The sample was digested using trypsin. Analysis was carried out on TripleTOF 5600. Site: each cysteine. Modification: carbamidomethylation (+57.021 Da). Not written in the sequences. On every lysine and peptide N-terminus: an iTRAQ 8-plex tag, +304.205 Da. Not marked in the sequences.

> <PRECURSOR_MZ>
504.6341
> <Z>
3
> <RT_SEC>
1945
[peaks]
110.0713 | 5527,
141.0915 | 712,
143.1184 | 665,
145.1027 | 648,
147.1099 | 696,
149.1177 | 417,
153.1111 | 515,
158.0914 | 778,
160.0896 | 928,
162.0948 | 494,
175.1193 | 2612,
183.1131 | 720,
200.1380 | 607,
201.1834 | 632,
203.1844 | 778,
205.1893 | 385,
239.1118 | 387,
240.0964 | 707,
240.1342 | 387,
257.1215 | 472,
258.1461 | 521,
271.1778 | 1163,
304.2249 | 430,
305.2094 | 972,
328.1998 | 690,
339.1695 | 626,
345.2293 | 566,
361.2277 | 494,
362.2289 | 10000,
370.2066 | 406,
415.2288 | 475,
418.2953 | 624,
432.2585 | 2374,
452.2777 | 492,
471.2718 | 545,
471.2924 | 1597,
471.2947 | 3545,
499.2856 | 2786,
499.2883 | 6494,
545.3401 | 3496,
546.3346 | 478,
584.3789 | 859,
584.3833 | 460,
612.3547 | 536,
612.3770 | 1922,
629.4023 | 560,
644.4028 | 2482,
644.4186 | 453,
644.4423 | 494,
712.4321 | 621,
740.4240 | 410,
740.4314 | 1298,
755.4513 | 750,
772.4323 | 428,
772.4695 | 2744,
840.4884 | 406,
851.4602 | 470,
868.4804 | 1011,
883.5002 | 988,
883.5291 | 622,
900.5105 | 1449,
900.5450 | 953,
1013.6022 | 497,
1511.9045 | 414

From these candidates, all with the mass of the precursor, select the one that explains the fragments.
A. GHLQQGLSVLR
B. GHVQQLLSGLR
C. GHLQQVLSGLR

Answer: C
Matched b and y ions by option: 10 for A, 7 for B and 13 for C.

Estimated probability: 99%
Peak labels:
- b1, 362.2289
- b2, 499.2883
- imm. H, 110.0713
- a2, 471.2947
- y5, 545.3401
- y7, 772.4695
- y1, 175.1193
- y6, 644.4028
- y4, 432.2585
- b3, 612.3770
- y8, 900.5105
- b4, 740.4314
- y2-NH3, 271.1778
- b5, 868.4804
- y8-NH3, 883.5002
- cleaved tag, 305.2094
- y1-NH3, 158.0914
- y7-NH3, 755.4513
- y3-NH3, 328.1998
- a4, 712.4321
- y3, 345.2293
- y9, 1013.6022
- y4-NH3, 415.2288
- QQ internal, 257.1215
- b5-NH3, 851.4602
- a3, 584.3833
- LQQ internal, 370.2066